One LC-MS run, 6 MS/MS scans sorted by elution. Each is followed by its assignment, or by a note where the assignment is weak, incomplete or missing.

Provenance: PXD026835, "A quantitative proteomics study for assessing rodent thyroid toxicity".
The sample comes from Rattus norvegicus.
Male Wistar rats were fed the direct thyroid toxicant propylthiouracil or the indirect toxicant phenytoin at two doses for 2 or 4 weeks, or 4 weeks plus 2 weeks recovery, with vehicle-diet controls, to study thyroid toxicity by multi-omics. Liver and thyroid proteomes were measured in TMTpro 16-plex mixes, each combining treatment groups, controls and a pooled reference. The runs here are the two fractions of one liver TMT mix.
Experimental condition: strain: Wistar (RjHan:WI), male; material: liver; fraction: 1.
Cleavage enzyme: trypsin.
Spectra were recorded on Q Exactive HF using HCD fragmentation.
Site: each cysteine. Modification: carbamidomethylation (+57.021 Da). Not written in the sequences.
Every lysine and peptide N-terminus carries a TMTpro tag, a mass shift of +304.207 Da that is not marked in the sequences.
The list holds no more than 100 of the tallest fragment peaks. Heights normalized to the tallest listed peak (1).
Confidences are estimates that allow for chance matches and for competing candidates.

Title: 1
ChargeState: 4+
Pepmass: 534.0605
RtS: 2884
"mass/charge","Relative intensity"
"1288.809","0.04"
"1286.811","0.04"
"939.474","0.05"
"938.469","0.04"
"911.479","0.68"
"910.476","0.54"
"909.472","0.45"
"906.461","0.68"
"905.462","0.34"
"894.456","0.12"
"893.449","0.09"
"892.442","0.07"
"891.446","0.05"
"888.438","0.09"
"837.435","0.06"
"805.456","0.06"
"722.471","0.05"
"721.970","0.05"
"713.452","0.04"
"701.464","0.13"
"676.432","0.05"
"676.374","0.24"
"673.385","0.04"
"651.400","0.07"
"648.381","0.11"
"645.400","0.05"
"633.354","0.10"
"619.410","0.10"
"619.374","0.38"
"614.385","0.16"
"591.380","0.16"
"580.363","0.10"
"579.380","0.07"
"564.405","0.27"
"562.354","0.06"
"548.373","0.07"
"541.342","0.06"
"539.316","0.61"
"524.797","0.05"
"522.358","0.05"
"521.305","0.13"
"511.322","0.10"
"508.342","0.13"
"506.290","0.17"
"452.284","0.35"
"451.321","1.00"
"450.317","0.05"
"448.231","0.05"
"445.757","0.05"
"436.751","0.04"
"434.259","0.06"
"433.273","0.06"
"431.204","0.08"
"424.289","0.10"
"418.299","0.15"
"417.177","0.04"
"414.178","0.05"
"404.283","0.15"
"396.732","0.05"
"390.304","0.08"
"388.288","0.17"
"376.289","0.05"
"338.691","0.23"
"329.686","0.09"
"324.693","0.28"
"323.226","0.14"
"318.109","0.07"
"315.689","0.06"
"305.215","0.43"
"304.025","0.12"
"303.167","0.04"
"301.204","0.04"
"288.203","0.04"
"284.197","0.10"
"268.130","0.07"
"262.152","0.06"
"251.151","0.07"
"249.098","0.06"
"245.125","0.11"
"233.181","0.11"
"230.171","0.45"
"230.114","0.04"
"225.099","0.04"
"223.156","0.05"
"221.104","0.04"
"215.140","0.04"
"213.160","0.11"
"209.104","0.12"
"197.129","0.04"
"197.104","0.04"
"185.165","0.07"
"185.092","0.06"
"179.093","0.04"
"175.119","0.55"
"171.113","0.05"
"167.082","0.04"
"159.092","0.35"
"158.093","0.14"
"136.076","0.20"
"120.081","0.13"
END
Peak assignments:
- y1, 451.321
- y2, 564.405
- y3, 701.464
- b1, 452.284
- b2, 539.316
- b3, 676.374
- b3^2, 338.691
- b5^2, 445.757
- b2-H2O, 521.305
- b3-H2O^2, 329.686
- b5-H2O^2, 436.751
- a1, 424.289
- a2, 511.322
- a3, 648.381
- F immonium, 120.081
- intact tag, 305.215
Possible identities:
- FSHITPSTQQHLK at M+1, probability 99%
Molecular formula: C84[13C]14H156N22[15N]4O26
Cleavages seen: 7 of 12
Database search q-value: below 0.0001
Observed mass: 2132.213 Da (M+1 peak)

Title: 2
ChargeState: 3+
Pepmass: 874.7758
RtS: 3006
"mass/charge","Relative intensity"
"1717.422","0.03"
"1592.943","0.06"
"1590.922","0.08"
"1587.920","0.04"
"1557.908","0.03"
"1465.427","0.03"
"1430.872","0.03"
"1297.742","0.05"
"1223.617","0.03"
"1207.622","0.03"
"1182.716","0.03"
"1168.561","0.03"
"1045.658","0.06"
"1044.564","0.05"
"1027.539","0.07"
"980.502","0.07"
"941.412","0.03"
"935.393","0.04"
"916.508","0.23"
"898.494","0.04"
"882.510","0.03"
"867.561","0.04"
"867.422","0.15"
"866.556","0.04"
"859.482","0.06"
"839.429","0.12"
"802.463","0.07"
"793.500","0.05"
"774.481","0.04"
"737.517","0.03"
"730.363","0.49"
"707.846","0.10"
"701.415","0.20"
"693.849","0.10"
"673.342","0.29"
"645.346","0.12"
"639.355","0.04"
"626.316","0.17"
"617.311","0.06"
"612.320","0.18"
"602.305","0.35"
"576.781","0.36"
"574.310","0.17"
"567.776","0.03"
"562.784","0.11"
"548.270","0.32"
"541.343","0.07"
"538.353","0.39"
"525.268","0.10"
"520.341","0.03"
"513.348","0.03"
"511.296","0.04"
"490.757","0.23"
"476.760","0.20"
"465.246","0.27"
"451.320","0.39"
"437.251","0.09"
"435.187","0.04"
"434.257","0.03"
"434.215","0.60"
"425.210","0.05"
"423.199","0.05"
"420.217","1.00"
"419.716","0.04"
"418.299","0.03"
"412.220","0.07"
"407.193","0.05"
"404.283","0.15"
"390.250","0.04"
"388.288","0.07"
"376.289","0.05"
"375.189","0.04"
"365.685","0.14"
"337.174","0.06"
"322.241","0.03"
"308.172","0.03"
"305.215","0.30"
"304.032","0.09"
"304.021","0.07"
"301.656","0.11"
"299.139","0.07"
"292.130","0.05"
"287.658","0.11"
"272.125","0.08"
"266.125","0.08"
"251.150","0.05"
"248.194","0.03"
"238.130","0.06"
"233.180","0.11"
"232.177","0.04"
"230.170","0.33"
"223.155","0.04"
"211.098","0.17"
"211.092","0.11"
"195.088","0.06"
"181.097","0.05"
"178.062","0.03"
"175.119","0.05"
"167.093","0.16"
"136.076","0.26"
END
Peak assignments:
- y1, 451.320
- y2, 538.353
- y3, 701.415
- y4, 802.463
- y5, 859.482
- y6, 916.508
- y7, 1044.564
- y8, 1207.622
- b1, 465.246
- b2, 602.305
- b2^2, 301.656
- b3, 673.342
- b3^2, 337.174
- b4, 730.363
- b4^2, 365.685
- b5, 867.422
- b5^2, 434.215
- b6, 980.502
- b6^2, 490.757
- b7^2, 548.270
- b8^2, 576.781
- b9^2, 626.316
- b10^2, 707.846
- y2-H2O, 520.341
- y6-H2O, 898.494
- y7-NH3, 1027.539
- b5-H2O^2, 425.210
- b8-H2O^2, 567.776
- b9-H2O^2, 617.311
- a1, 437.251
- a2, 574.310
- a3, 645.346
- a5, 839.429
- GH-CO internal, 167.093
- GH internal, 195.088
- HL-CO internal, 223.155
- HL internal, 251.150
- HAG internal, 266.125
- N(deam)GV internal, 272.125
- YQ internal, 292.130
- GHL internal, 308.172
- GHLN(deam) internal, 423.199
- N(deam)GVY internal, 435.187
- Y immonium, 136.076
- intact tag, 305.215
Possible identities:
- CHAGHLN(deam)GVYYQGGTYSK at M+1, probability 90%
Molecular formula: C104[13C]14H175N27[15N]4O34S
Cleavages seen: 17 of 17
Observed mass: 2621.306 Da (M+1 peak)

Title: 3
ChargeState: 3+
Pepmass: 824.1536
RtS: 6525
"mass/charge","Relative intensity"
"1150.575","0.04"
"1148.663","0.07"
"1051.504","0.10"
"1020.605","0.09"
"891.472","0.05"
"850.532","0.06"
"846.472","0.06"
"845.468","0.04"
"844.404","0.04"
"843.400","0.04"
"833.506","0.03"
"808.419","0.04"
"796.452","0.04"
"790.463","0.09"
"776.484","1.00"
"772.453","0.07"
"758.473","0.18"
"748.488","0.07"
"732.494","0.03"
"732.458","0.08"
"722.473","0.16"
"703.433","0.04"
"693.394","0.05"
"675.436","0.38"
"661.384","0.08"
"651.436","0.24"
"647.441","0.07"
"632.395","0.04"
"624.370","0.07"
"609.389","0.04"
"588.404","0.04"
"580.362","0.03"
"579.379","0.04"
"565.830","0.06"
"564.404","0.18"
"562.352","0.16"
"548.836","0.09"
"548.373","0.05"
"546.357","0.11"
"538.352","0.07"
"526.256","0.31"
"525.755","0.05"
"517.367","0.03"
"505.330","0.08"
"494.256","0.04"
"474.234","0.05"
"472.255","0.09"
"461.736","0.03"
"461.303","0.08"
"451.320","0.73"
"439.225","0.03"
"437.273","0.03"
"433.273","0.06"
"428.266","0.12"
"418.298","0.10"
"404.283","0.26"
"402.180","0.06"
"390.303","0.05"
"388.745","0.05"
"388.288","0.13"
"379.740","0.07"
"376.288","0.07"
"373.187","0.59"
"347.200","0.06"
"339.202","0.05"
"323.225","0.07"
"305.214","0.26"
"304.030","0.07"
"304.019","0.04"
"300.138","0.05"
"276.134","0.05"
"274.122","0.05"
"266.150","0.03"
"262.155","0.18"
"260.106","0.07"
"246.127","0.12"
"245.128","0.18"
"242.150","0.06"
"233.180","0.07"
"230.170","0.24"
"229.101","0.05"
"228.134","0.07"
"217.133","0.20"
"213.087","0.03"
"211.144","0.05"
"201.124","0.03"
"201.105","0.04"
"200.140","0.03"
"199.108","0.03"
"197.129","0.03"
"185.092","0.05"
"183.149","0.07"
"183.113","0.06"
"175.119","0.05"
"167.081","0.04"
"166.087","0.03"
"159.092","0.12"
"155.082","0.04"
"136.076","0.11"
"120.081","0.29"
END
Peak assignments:
- y1, 451.320
- y2, 564.404
- y3, 651.436
- y4, 722.473
- y5, 850.532
- b1, 404.283
- b2, 505.330
- b3, 562.352
- b4, 675.436
- b5, 776.484
- b7, 1020.605
- b8, 1148.663
- y5-NH3, 833.506
- b5-H2O, 758.473
- a1, 376.288
- a4, 647.441
- a5, 748.488
- PFQ internal, 373.187
- CLQ internal, 402.180
- PFQV internal, 472.255
- TPFQ internal, 474.234
- F immonium, 120.081
- intact tag, 305.214
Possible identities:
- VTGLTPFQVVCLQASLK at M+1, probability 99%
Molecular formula: C100[13C]14H191N23[15N]4O30S
Cleavages seen: 12 of 16
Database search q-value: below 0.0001
Observed mass: 2469.439 Da (M+1 peak)

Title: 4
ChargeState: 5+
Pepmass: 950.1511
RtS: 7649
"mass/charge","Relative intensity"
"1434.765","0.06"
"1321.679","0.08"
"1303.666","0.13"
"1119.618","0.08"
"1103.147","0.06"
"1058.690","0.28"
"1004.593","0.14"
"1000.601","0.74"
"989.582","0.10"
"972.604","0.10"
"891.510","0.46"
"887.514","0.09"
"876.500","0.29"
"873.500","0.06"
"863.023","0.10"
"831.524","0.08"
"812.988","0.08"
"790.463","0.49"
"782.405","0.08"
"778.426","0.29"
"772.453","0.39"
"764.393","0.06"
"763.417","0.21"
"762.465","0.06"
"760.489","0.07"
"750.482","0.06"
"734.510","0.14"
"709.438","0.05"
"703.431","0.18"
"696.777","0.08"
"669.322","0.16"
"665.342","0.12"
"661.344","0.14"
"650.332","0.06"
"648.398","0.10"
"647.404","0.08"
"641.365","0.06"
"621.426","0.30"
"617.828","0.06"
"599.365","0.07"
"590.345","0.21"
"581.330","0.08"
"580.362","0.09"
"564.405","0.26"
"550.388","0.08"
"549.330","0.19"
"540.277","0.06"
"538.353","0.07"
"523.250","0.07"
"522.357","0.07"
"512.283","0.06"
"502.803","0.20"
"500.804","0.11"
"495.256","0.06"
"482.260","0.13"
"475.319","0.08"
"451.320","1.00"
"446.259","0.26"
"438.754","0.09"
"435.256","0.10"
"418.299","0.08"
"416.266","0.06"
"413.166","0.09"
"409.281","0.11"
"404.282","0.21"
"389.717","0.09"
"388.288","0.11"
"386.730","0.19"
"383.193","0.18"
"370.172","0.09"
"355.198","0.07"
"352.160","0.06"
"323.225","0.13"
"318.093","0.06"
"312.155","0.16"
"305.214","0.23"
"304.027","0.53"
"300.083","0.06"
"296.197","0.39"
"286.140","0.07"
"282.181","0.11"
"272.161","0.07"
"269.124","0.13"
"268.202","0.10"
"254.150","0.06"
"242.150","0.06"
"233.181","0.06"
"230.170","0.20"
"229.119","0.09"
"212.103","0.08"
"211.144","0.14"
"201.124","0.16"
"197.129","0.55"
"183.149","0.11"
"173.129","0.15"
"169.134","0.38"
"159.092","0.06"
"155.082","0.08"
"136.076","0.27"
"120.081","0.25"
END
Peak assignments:
- y1, 451.320
- y2, 564.405
- y3, 621.426
- y4, 734.510
- y7, 1058.690
- y11^2, 762.465
- y12^2, 812.988
- y18^2, 1103.147
- b1, 404.282
- b2, 475.319
- b3, 590.345
- b4, 703.431
- b5, 790.463
- b6, 887.514
- b7, 1000.601
- b5-H2O, 772.453
- a7, 972.604
- VPG internal, 254.150
- PGN internal, 269.124
- TGL internal, 272.161
- VDA internal, 286.140
- PVV internal, 296.197
- PVD internal, 312.155
- PGNT internal, 370.172
- PVDA internal, 383.193
- IPVV internal, 409.281
- PVDAV internal, 482.260
- PGNTGL internal, 540.277
- PVDAVV internal, 581.330
- Y immonium, 136.076
- intact tag, 305.214
Possible identities:
- VADLSPIPVVLYSVPGNTGLELPVDAVVTLSQHPNIIGLK at M+3, probability 80%
- VADLSPIPVVLYSVPGN(deam)TGLELPVDAVVTLSQHPNIIGLK at M+2, probability 10%
Observed mass: 4745.719 Da (M+3 peak)

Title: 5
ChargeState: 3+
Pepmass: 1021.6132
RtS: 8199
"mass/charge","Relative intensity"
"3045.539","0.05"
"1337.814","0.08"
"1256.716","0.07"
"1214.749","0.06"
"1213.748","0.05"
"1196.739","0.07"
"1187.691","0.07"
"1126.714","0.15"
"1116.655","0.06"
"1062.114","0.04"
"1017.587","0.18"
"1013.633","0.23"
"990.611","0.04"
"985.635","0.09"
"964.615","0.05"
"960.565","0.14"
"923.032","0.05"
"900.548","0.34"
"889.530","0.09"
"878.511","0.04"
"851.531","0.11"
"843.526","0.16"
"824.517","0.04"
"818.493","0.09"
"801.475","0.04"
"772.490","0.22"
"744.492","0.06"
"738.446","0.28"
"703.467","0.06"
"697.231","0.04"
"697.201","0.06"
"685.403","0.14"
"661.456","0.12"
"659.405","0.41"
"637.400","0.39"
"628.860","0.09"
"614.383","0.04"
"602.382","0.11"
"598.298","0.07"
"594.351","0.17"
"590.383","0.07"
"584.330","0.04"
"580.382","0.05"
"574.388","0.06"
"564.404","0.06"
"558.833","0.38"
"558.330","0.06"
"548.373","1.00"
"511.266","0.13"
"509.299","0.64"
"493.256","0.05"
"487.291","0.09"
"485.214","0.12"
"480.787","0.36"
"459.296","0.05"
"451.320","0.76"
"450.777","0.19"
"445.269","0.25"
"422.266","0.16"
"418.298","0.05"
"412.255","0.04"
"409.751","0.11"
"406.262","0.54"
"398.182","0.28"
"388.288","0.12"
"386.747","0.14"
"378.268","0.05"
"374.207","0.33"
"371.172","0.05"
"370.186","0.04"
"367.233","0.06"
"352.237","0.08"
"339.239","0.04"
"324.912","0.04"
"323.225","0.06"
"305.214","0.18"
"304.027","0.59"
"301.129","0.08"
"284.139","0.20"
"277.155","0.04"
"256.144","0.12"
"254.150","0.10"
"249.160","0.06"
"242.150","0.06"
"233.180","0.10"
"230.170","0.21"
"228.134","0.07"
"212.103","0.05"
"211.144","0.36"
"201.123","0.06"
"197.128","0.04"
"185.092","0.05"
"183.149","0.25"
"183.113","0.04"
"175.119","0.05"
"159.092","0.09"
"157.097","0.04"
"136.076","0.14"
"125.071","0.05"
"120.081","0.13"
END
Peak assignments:
- y1, 451.320
- y2, 637.400
- y3, 738.446
- y4, 851.531
- y5, 964.615
- y8, 1337.814
- b1, 406.262
- b3, 602.382
- b4, 659.405
- b5, 772.490
- b6, 843.526
- b7, 900.548
- b8, 1013.633
- b9, 1126.714
- b10, 1213.748
- a1, 378.268
- a3, 574.388
- a5, 744.492
- a8, 985.635
- GIA internal, 242.150
- PVG internal, 254.150
- PVGI internal, 367.233
- SPW internal, 371.172
- PLY internal, 374.207
- PWN internal, 398.182
- SPWN internal, 485.214
- LPLY internal, 487.291
- PWNL internal, 511.266
- Y immonium, 136.076
- W immonium, 159.092
- intact tag, 305.214
- b10 isotope, 1214.749
Possible identities:
- TPVGIAGLISPWNLPLYLLTWK at M+2, probability 98%
Molecular formula: C137[13C]14H236N28[15N]4O34
Cleavages seen: 15 of 21
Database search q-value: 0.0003
Observed mass: 3061.818 Da (M+2 peak)

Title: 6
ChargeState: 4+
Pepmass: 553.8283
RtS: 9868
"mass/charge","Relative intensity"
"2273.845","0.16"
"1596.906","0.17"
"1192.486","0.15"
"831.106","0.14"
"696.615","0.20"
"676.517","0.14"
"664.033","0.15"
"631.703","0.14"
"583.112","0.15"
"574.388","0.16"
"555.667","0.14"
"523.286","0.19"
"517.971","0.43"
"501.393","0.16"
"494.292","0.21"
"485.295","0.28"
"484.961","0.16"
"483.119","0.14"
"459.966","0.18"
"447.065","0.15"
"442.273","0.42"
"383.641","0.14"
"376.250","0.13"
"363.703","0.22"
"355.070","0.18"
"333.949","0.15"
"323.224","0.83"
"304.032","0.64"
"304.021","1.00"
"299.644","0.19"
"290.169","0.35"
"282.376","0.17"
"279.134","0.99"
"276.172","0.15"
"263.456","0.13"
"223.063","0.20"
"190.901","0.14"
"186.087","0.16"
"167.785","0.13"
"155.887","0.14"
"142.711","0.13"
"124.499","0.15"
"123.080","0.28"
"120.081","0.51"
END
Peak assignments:
- y5^2, 485.295
- b3, 574.388
- F immonium, 120.081
Possible identities:
- GVLIWNASPSQKFR at M+1, probability 25%
- anything else, probability 75%
Observed mass: 2211.284 Da (M+1 peak)